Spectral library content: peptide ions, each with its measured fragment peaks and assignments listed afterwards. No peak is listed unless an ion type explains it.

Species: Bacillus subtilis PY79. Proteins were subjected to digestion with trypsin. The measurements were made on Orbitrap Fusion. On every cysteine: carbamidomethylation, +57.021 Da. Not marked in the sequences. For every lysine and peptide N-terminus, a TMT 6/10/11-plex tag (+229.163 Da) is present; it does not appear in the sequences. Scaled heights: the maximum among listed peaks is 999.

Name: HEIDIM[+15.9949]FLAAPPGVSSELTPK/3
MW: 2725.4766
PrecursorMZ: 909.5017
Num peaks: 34
110.072 106 H immonium
120.081 121 F immonium
155.082 66 internal PG
230.171 468 whole tag
252.135 50 internal PPG
254.151 48 internal PGV
351.204 73 internal PPGV
367.231 81 b1
376.277 222 y1
473.330 619 y2
496.273 135 b2
574.378 123 y3
609.358 102 b3
622.361 44 y10++
662.370 61 y11-NH3++
687.462 80 y4
724.385 763 b4
809.475 179 a5
816.504 37 y5
837.469 550 b5
903.537 80 y6
920.506 186 b6-CH4SO
984.504 999 b6
990.568 132 y7
1067.573 91 b7-CH4SO
1103.578 73 a7
1131.573 201 b7
1146.659 49 y9
1180.657 89 b8-CH4SO
1243.711 67 y10
1244.665 69 b8
1251.696 83 b9-CH4SO
1315.693 66 b9
1340.763 481 y11
Match confidence: near certain

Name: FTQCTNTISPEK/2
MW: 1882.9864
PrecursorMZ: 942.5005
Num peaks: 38
216.099 27 internal TN
230.114 30 internal TQ
230.171 999 whole tag
349.245 213 a1
376.277 455 y1
377.240 313 b1
450.293 78 a2
460.277 38 b2-H2O
478.288 211 b2
487.309 26 y2-H2O
505.320 57 y2
578.352 120 a3
588.336 39 b3-H2O
602.373 727 y3
606.347 238 b3
671.395 31 y4-H2O
689.405 685 y4
738.383 182 a4
766.378 186 b4
802.489 125 y5
839.430 93 a5
867.425 137 b5
903.536 95 y6
953.472 83 a6
963.454 31 b6-H2O
981.468 322 b6
1017.579 89 y7
1054.521 192 a7
1064.506 136 b7-H2O
1082.515 297 b7
1118.626 59 y8
1167.605 92 a8
1177.590 57 b8-H2O
1195.599 147 b8
1254.639 29 a9
1264.621 43 b9-H2O
1278.655 57 y9
1282.631 122 b9
Match confidence: near certain

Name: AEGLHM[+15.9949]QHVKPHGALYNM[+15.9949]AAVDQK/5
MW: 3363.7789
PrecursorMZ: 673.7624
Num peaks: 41
110.071 141 H immonium
136.076 84 Y immonium
230.171 446 whole tag
376.277 362 y1
430.251 42 b2
455.319 40 internal KP
487.272 63 b3
487.309 161 y2-NH3
504.336 401 y2
572.362 71 a4
600.356 189 b4
602.338 95 y3-NH3
619.363 525 y3
709.420 130 a5
718.429 347 y4
737.416 234 b5
789.465 100 y5
820.455 86 b6-CH4SO
884.449 70 b6
920.506 56 b12++
948.512 45 b7-CH4SO
1085.566 76 b8-CH4SO
1121.578 90 y8
1149.569 80 b8
1541.898 474 b10-CH4SO
1605.893 436 b10
1812.011 43 a12
1833.033 216 b13-CH4SO
1840.010 183 b12
1904.070 683 b14-CH4SO
1940.078 300 a14
1968.066 970 b14
2017.153 387 b15-CH4SO
2053.156 371 a15
2081.152 642 b15
2180.215 125 b16-CH4SO
2216.217 123 y16
2244.216 252 b16
2294.261 784 b17-CH4SO
2358.258 999 b17
2441.294 140 b18-CH4SO
Match confidence: near certain

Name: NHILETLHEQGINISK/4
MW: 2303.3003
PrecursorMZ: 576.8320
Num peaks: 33
110.072 410 H immonium
230.171 375 whole tag
267.110 73 internal HE
344.214 161 b1
376.277 459 y1
452.190 33 internal HEQG
453.279 251 a2
463.310 999 y2
481.274 809 b2
566.364 57 a3
673.411 61 y4-NH3
690.437 208 y4
707.442 178 b4
836.485 241 b5
860.543 52 y6
919.523 448 b6-H2O
937.534 373 b6
971.576 33 y7-NH3
1022.623 51 a7
1032.607 246 b7-H2O
1050.618 317 b7
1187.676 79 b8
1288.726 60 a9
1298.715 38 b9-H2O
1316.718 368 b9
1426.759 36 b10-H2O
1444.780 245 b10
1483.791 64 b11-H2O
1501.802 556 b11
1586.891 87 a12
1614.888 39 b12
1711.911 34 b13-NH3
1728.929 88 b13
Match confidence: near certain